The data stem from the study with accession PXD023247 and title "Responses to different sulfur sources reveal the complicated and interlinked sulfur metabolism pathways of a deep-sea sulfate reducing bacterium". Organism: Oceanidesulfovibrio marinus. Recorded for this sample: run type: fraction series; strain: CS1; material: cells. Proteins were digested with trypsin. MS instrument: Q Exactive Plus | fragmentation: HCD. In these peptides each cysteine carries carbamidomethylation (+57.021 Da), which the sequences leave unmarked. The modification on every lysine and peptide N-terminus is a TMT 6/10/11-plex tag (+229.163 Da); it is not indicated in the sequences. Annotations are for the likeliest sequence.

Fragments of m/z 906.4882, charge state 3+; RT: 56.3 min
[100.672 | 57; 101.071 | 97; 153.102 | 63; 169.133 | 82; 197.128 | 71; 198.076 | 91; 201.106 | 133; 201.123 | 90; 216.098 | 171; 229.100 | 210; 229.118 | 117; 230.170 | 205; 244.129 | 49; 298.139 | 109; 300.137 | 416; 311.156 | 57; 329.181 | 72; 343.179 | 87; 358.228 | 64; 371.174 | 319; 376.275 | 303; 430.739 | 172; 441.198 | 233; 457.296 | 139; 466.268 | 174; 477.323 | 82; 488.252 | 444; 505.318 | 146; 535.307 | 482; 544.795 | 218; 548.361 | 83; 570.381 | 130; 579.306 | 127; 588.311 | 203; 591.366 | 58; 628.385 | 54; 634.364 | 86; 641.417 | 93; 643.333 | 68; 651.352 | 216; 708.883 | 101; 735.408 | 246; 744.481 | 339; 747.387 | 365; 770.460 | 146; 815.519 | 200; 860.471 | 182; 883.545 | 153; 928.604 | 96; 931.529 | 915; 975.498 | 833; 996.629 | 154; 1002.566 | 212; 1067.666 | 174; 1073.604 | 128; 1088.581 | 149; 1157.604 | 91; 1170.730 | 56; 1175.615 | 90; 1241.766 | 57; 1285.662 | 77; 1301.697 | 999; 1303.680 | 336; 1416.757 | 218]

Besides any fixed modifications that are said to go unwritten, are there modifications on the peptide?
None to report.

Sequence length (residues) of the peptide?
It has 21 residues.

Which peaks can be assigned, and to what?
imm Q 101.071
int PV-CO 169.133
int PV 197.128
int PM-CO 201.106
int LS 201.123
int SQ 216.098
int PM 229.100
int DL 229.118
whole tag 230.170
int PMA 300.137
int LSQ 329.181
int PMAA 371.174
y(1) 376.275
int PDLD 441.198
y(6)^2 466.268
y(2) 505.318
b(3) 535.307
y(3) 634.364
y(10)^2 651.352
y(4) 735.408
b(5) 747.387
b(6) 860.471
y(6) 931.529
b(7) 975.498
y(7) 1002.566
y(8) 1073.604
b(8) 1088.581
b(9)-H2O 1157.604
b(9) 1175.615
b(10)-H2O 1285.662
y(10) 1301.697
b(10) 1303.680
b(11) 1416.757

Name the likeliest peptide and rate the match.
1) ASFPDLDLSQIPMAAPVTEEK, 0.99
Likely interfering peptide: GAVLAELIAPVATK [z=2] - b(2) 358.228, b(3) 457.296, y(2) 477.323, y(3) 548.361, b(4) 570.381, b(5) 641.417, y(5) 744.481, b(6) 770.460, y(6) 815.519, b(7) 883.545, y(7) 928.604, b(8) 996.629, b(9) 1067.666, y(9) 1170.730, y(10) 1241.766